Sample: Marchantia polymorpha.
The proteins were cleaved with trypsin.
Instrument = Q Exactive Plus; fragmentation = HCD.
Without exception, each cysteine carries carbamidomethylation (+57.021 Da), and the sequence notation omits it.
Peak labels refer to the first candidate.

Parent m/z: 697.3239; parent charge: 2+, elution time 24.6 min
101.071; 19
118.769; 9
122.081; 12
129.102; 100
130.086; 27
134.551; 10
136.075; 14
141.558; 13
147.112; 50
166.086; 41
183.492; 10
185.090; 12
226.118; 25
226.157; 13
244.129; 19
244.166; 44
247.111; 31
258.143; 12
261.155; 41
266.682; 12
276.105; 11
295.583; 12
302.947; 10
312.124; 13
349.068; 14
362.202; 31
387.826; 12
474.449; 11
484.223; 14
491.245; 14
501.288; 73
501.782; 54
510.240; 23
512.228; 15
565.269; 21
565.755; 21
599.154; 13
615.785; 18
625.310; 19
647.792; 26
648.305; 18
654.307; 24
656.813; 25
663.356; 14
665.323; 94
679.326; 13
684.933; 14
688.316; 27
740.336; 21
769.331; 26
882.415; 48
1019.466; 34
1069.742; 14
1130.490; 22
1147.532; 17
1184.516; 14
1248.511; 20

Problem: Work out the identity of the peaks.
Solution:
- 147.112: y1
- 261.155: y2
- 362.202: y3
- 491.245: y4
- 654.307: y5
- 769.331: y6
- 882.415: y7
- 1019.466: y8
- 510.240: y8 2+
- 1147.532: y9
- 647.792: y10 2+
- 247.111: b2
- 512.228: b4
- 625.310: b5
- 740.336: b6
- 129.102: y1-H2O
- 130.086: y1-NH3
- 244.129: y2-NH3
- 565.269: y9-H2O 2+
- 565.755: y9-NH3 2+
- 615.785: y10-CH4SO 2+
- 665.323: prec-CH4SO 2+
- 688.316: prec-H2O 2+
- 101.071: imm. Q
- 136.075: imm. Y

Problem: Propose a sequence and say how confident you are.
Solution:
  VM[Oxidation]QHLDYETNK (prob. 0.99)

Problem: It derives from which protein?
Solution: Vacuolar protein sorting-associated protein 35 (Mp_3g20440, A0AAF6B2X3), residues 423 to 433; number of other genes with the same peptide: 1.